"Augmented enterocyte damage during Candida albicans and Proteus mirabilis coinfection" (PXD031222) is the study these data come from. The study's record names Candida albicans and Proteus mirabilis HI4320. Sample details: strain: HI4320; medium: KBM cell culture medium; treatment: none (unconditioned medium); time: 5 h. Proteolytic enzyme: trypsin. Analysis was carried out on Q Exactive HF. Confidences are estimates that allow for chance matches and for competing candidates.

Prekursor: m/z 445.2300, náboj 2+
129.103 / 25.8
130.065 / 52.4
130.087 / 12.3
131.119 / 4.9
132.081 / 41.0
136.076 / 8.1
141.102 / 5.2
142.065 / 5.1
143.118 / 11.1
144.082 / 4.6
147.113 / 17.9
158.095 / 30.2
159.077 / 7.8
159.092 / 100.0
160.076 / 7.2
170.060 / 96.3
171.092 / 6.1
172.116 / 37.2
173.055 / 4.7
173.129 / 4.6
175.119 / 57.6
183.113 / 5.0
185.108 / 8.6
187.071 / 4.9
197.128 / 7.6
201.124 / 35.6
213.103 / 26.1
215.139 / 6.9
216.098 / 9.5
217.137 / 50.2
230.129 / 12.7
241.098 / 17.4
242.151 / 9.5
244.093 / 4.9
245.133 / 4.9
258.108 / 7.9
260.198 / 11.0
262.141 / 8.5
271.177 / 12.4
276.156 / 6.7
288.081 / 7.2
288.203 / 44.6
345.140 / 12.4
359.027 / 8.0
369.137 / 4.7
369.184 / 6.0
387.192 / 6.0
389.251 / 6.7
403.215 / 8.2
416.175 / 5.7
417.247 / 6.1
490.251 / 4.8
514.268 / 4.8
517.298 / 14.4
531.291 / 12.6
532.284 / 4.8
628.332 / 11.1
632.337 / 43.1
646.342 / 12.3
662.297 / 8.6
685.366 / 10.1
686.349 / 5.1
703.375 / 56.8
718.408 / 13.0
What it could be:
1. WATNEIR	99%
Chemical formula: C39H60N12O12
Share of listed intensity explained: 34%
Protein match: tRNA pseudouridine synthase D (truD, B4F225)
Species: Proteus mirabilis
Measured neutral mass: 888.445 Da
Order taken from the database: none
Marked peaks:
- y1, 175.119
- y2, 288.203
- y3, 417.247
- y4, 531.291
- y5, 632.337
- y6, 703.375
- y2-17, 271.177
- y4-17, 514.268
- y6-18, 685.366
- y6-17, 686.349
- a2, 230.129
- int(TNE), 345.140
- imm. W, 159.092